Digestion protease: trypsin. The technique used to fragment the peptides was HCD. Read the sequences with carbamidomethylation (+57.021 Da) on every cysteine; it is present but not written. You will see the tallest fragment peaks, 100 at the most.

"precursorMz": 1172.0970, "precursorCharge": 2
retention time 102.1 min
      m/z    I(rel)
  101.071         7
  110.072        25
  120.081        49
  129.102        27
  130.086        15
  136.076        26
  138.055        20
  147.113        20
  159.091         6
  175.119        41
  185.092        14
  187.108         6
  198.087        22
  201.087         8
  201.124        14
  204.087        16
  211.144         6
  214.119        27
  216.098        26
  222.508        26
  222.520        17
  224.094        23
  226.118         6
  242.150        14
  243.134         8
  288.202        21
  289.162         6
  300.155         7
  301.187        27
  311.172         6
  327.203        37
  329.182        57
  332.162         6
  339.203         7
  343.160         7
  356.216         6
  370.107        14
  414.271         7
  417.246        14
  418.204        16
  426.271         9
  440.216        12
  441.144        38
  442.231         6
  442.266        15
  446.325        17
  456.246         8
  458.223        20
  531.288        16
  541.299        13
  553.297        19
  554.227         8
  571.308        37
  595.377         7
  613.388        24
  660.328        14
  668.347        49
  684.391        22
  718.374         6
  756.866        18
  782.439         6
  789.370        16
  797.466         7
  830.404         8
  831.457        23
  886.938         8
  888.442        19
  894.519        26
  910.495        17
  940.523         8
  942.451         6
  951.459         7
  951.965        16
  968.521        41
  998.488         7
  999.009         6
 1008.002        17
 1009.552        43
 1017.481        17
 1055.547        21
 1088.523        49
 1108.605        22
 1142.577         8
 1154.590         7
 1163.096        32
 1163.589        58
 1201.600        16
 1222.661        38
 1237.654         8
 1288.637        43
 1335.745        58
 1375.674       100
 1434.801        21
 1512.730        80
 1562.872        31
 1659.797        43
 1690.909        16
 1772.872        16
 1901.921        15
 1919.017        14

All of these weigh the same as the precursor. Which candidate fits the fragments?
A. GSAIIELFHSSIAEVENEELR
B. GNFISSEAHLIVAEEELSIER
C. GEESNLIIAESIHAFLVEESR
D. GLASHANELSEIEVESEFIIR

Answer: A (GSAIIELFHSSIAEVENEELR). Matched b and y ion counts: 29 for A, 2 for B, 1 for C and 5 for D.

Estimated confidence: 0.99
Fragment assignments: 110.072 imm H, 120.081 imm F, 175.119 y1, 198.087 b3-H2O, 201.087 int AE, 201.124 int SI, 216.098 b3, 243.134 int IE, 288.202 y2, 300.155 int AEV, 301.187 a4, 311.172 b4-H2O, 329.182 b4, 343.160 int VEN, 356.216 int IIE, 414.271 a5, 417.246 y3, 442.266 b5, 553.297 b6-H2O, 571.308 b6, 660.328 y5, 684.391 b7, 756.866 y13(2+), 789.370 y6, 830.404 y14(2+), 831.457 b8, 886.938 y15(2+), 888.442 y7, 940.523 a9, 942.451 y16-H2O(2+), 951.459 y16(2+), 968.521 b9, 999.009 y17-H2O(2+), 1008.002 y17(2+), 1017.481 y8, 1055.547 b10, 1088.523 y9, 1142.577 b11, 1163.096 parent-H2O(2+), 1163.589 parent-NH3(2+), 1201.600 y10, 1237.654 b12-H2O, 1288.637 y11, 1375.674 y12, 1512.730 y13, 1659.797 y14, 1772.872 y15, 1901.921 y16